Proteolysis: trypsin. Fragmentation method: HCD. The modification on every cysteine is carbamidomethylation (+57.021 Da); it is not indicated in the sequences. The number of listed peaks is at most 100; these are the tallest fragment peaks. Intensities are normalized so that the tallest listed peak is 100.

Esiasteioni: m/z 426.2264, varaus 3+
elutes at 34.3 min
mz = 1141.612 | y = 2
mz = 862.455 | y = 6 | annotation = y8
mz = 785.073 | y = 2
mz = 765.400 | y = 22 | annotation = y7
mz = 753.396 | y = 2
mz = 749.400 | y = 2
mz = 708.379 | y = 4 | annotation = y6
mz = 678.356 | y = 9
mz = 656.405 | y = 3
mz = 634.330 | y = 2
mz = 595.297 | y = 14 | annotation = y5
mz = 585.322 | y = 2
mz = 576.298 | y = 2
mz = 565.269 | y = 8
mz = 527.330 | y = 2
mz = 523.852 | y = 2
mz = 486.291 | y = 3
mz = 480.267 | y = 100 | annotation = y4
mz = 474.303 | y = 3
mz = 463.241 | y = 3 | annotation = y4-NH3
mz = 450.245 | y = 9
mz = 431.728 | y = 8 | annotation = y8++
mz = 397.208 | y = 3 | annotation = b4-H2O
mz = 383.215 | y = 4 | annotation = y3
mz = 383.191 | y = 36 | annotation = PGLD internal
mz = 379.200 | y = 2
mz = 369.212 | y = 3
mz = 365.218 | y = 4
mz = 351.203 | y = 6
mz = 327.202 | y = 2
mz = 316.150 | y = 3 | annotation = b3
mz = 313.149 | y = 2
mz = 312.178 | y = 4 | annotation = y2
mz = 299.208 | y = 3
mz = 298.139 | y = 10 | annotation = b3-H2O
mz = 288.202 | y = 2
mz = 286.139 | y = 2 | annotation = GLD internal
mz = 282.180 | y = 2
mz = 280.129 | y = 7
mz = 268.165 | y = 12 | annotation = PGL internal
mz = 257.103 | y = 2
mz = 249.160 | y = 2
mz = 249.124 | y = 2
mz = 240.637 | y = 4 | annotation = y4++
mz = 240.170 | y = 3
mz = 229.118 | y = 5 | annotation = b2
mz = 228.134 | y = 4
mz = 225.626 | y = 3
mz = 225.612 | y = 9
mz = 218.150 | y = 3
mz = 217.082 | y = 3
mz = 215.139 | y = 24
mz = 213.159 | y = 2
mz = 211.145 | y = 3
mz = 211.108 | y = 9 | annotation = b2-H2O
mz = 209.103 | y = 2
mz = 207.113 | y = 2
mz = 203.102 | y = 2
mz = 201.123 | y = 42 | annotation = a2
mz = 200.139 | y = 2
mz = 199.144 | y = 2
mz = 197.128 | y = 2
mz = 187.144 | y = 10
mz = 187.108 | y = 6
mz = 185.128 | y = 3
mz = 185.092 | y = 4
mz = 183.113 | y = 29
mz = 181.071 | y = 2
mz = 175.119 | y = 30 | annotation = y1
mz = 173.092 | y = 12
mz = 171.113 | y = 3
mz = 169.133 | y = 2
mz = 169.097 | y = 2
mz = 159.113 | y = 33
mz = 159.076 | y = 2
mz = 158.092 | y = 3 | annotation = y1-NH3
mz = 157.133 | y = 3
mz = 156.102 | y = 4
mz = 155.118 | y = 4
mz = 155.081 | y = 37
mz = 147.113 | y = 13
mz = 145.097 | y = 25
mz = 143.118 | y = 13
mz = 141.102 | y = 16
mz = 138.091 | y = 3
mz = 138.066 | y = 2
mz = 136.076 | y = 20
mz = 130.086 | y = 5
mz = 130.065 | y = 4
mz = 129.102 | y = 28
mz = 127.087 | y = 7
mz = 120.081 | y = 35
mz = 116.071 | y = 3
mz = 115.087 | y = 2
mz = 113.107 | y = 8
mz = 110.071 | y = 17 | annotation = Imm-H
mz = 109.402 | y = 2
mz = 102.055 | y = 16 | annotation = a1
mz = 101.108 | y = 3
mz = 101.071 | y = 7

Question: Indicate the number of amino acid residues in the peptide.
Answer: The peptide has 12 residues.

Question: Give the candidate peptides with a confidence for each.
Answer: EVSVPGLDPAHR, almost certain

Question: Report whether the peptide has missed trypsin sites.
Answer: Zero.

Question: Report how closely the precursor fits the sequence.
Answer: The expected m/z is 426.2263, making the error +0.2 ppm.

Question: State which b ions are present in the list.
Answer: b2 and b3.